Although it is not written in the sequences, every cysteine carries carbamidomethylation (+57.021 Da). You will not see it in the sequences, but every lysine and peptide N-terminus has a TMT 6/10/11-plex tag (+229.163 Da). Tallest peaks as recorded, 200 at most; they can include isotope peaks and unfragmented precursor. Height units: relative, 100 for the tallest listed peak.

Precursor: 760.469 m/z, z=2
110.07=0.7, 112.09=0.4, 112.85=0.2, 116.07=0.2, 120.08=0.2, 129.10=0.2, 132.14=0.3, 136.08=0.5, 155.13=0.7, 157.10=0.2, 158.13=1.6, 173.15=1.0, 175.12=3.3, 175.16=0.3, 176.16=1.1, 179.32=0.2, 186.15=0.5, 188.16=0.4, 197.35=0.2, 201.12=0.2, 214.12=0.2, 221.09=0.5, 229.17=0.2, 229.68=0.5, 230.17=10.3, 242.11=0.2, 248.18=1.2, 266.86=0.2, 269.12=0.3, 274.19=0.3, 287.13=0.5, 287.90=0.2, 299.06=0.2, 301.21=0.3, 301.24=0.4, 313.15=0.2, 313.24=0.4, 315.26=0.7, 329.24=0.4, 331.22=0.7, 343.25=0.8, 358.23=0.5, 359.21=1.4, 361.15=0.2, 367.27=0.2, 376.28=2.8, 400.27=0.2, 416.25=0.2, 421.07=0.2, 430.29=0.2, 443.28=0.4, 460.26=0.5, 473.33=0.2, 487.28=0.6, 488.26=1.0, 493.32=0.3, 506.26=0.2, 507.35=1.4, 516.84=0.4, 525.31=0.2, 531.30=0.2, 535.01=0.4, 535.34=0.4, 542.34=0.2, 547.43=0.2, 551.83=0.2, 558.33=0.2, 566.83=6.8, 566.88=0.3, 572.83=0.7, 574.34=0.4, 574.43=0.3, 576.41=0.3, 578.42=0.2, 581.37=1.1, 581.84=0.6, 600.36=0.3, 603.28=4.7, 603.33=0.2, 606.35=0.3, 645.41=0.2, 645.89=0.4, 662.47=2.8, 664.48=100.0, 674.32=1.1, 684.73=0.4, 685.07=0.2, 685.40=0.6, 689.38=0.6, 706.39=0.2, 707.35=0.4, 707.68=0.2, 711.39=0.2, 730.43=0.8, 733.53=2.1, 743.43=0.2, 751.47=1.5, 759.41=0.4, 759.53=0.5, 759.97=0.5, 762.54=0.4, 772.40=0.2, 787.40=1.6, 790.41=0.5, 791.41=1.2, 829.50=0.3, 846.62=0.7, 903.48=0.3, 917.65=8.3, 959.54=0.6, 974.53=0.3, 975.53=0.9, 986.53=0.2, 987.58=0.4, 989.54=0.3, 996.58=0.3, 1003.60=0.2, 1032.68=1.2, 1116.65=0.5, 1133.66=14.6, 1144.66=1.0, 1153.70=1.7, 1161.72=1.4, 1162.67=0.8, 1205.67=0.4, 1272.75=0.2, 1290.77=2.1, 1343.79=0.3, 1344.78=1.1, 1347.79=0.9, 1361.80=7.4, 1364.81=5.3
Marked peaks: 376.28 (y1) | 733.53 (y2) | 846.62 (y3) | 917.65 (y4) | 1032.68 (y5) | 516.84 (y5^2) | 1161.72 (y6) | 581.37 (y6^2) | 359.21 (b1) | 488.26 (b2) | 603.28 (b3) | 674.32 (b4) | 787.40 (b5) | 1144.66 (b6) | 572.83 (b6^2) | 331.22 (a1) | 460.26 (a2) | 759.41 (a5) | 751.47 (p-18^2) | 230.17 (intact tag)
Putative peptide: EEDAIKK, probability 0.99
Modified residues: only the fixed ones | Bond coverage: 6 of 6 | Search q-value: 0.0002 | Stretches of unproven order: none

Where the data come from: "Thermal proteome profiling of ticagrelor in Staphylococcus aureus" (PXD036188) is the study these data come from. The sample is from Staphylococcus aureus. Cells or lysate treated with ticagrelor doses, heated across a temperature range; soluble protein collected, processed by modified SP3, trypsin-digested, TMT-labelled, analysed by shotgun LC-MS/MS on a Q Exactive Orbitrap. Sample conditions: tmt mix: ticagrelor doses and temperatures (2D thermal proteome profiling). Enzyme used for proteolysis: trypsin. MS instrument: Q Exactive.